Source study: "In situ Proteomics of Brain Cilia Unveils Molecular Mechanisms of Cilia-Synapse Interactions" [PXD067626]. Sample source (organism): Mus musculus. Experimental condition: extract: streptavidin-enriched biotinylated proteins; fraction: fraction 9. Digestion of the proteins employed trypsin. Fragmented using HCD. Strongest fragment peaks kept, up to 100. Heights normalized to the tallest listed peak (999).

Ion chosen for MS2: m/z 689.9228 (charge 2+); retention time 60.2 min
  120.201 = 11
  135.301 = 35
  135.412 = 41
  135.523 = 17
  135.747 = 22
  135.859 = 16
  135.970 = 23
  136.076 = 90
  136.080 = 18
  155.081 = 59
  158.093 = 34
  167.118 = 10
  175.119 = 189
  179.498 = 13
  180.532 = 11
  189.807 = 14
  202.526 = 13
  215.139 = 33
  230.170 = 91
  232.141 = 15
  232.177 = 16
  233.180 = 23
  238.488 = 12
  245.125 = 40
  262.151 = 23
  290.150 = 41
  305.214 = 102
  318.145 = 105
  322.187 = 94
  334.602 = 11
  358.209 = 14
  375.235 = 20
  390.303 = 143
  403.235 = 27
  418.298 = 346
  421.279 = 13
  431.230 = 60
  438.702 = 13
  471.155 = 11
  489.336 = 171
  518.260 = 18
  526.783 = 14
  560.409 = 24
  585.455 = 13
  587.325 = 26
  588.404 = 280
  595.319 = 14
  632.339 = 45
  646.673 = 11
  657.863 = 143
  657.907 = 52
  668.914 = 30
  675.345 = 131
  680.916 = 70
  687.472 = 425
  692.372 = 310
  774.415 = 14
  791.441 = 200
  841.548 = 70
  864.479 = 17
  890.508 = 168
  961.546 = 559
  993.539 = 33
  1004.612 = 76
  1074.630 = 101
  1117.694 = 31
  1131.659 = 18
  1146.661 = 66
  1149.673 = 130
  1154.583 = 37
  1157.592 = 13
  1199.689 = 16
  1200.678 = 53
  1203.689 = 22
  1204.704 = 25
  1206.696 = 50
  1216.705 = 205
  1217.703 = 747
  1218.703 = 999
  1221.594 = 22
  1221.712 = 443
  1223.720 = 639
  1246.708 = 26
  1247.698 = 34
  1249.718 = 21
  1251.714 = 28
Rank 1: [TMTpro]-IAVVPGYISR [99%]
Mods: a TMTpro tag on the N-terminus | Molecular formula: C58[13C]7H108N14[15N]2O16 | Monoisotopic mass: 1377.8305 Da | Error: +0.4 ppm | Share of listed intensity explained: 45% | Bonds covered: 9 of 9 | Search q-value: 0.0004 | Protein match: Dolichyl-diphosphooligosaccharide--protein glycosyltransferase subunit STT3A (Stt3a, P46978) | Protein's organism: Mus musculus | Termini: one end was not made by the enzyme | Residues whose order the peaks leave open: none
Peak assignments: {"136.076": "imm Y", "155.081": "int PG", "158.093": "y1-17", "175.119": "y1", "245.125": "y2-17", "262.151": "y2", "305.214": "cleaved tag", "318.145": "int PGY", "358.209": "y3-17", "375.235": "y3", "390.303": "a1", "418.298": "b1", "431.230": "int PGYI", "489.336": "b2", "518.260": "int PGYIS", "560.409": "a3", "588.404": "b3", "595.319": "y5", "675.345": "y6-17", "680.916": "prec-18^2", "687.472": "b4", "692.372": "y6", "774.415": "y7-17", "791.441": "y7", "841.548": "b6", "890.508": "y8", "961.546": "y9", "1004.612": "b7", "1117.694": "b8"}